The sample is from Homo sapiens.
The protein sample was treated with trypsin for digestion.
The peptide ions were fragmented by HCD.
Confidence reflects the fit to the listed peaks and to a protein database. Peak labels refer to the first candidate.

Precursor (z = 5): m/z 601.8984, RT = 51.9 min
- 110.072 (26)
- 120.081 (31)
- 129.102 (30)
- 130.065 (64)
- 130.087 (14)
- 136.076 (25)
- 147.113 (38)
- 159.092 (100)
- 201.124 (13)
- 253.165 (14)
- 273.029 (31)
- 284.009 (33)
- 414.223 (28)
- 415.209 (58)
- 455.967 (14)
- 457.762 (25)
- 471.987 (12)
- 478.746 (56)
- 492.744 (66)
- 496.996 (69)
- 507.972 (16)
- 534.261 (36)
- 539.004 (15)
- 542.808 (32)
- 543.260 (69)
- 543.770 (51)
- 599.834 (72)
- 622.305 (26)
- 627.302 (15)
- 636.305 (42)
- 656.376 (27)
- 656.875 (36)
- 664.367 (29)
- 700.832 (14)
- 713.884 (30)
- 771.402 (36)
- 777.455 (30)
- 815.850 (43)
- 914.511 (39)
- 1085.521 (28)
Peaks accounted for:
147.11 y1
664.37 y6
777.46 y7
914.51 y8
457.76 y8^2
542.81 y10^2
599.83 y11^2
656.38 y12^2
713.88 y13^2
771.40 y14^2
129.10 y1-18
130.09 y1-17
253.17 b2-17
1085.52 b9-64
110.07 imm. H
120.08 imm. F
159.09 imm. W
656.88 y12^2+i
Putative IDs:
#1 LRPEEM[Oxidation]FETWEDDLNGIHIVAFAEK - very likely, 90%
Modified residues: oxidation on M6
Chemical formula: C135H201N33O43S
Theoretical neutral mass: 3004.4277 Da
Protein match: Calsequestrin-2 (CASQ2, O14958)
Protein's organism: Homo sapiens
Observed mass: 3004.456 Da
Order taken from the database: L1-E11, G16-I17, V20-E24